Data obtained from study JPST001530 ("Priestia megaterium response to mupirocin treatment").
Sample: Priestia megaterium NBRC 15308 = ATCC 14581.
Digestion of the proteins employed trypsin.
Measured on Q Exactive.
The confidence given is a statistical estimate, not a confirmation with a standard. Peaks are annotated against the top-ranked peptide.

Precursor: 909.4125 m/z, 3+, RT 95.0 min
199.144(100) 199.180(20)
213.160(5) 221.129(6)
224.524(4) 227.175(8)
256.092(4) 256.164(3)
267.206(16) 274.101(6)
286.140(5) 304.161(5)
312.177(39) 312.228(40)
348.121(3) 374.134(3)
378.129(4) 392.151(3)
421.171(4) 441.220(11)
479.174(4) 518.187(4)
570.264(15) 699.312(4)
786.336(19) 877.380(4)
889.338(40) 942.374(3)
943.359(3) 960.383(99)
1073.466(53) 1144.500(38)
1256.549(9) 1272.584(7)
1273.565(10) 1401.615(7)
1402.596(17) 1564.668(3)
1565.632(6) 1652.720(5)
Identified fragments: 312.177 (y2 +HR) | 441.220 (y3 +E) | 570.264 (y4 +E) | 699.312 (y5 +E) | 786.336 (y6 +S) | 889.338 (y7 +C) | 960.383 (y8 +A) | 1073.466 (y9 +I) | 1144.500 (y10 +A) | 1401.615 (y12 +EQ) | 1564.668 (y13 +Y) | 199.144 (b2 +VV) | 312.228 (b3 +L) | 942.374 (y8-18) | 943.359 (y8-17) | 199.180 (int. LI-28) | 213.160 (int. VL) | 227.175 (int. LI) | 256.092 (int. GDT-18) | 256.164 (int. AIA) | 274.101 (int. GDT) | 286.140 (int. IGD) | 378.129 (int. FDD) | 421.171 (int. YEQ) | 479.174 (int. DTFD)
Candidate: VVLIGDTFDDSYEQAIACSEEEHR
Posterior probability: 0.99
Formula: C116H176N30O44S | Calculated monoisotopic mass: 2725.2177 Da | Precursor mass error: -0.8 ppm | Bond coverage: 13 of 23 | Taxon: Priestia megaterium | Measured neutral mass: 2725.216 Da | Stretches of unproven order: I4-S11, E13-Q14, H23-R24